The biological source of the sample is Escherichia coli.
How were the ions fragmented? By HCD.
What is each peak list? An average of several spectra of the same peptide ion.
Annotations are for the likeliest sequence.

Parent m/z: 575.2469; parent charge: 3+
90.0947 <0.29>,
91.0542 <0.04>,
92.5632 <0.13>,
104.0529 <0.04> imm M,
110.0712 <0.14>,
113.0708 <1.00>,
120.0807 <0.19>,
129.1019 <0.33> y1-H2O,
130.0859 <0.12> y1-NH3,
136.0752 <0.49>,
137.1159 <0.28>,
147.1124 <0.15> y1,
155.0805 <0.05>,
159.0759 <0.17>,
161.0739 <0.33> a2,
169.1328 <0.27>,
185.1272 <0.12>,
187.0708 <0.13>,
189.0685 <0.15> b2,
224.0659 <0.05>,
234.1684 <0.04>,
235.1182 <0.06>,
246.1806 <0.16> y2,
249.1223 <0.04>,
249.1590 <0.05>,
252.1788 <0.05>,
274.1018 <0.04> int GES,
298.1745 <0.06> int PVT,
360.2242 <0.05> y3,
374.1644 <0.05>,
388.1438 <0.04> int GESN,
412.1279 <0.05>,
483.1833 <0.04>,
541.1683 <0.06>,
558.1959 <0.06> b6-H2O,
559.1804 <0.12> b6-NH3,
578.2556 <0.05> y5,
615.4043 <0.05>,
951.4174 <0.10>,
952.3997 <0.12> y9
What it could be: {"GMGESNPVTGN[+0.9840]TCDNVK": "medium, 70%", "GMGESN[+0.9840]PVTGNTCDNVK": "very low, 20%"}